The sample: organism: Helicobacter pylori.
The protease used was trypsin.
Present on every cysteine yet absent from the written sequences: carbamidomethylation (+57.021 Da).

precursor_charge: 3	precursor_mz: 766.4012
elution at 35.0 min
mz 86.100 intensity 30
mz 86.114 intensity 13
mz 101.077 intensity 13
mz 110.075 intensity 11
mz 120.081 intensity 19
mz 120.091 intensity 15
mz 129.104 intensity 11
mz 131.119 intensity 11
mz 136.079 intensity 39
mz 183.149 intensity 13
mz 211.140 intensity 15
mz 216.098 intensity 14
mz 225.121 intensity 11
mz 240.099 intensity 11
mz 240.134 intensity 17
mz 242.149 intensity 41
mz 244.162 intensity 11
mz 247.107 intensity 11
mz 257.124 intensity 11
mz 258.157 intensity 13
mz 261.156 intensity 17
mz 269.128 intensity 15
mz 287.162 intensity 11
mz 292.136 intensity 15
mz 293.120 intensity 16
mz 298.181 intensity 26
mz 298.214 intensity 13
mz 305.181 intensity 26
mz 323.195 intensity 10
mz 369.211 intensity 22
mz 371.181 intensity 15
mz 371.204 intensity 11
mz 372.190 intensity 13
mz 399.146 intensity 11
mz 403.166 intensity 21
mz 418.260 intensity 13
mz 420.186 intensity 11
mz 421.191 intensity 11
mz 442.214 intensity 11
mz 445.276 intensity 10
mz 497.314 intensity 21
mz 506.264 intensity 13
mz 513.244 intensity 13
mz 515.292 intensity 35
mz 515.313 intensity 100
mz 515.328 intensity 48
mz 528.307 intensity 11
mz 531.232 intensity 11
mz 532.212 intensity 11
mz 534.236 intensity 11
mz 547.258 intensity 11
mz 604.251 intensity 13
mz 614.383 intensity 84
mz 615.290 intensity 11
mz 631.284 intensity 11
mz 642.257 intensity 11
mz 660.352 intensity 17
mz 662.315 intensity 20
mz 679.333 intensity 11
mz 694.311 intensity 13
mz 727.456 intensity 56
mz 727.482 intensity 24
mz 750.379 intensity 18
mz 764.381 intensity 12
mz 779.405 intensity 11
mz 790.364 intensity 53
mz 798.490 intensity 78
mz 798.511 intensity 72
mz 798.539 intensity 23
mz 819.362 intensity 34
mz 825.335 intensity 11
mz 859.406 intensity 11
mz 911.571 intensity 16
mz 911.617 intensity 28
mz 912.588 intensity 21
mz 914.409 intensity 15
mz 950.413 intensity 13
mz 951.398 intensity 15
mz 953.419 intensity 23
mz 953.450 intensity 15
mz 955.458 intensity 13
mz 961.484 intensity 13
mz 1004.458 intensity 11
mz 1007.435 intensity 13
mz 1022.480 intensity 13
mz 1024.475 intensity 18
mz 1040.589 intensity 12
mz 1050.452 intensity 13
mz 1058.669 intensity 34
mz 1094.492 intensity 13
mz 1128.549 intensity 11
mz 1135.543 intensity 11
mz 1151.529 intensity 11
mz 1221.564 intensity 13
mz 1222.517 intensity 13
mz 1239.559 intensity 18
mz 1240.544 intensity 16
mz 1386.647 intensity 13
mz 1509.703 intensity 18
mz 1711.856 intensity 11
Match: LQEYQQYASQFLALVPLSAK (confidence 99%)
Molecular formula: C107H165N25O31; Monoisotopic mass: 2296.2103 Da; Precursor error: -12.4 ppm; Explained intensity: 35%; Bond coverage: 13 of 19
Assignments:
y5 515.313
y6 614.383
y8 798.511
b6 790.364
b2 242.149
y10 1058.669
y3 305.181
y7 727.482
PLSA internal 369.211
y5-H2O 497.314
b5 662.315
immonium F 120.081
b8 1024.475
b10 1239.559
b7 953.450
b10-H2O 1221.564
LAL internal 298.214
b9-NH3 1094.492
b11 1386.647
y4 418.260
b8-NH3 1007.435
b10-NH3 1222.517
YQQ internal 420.186
b2-NH3 225.121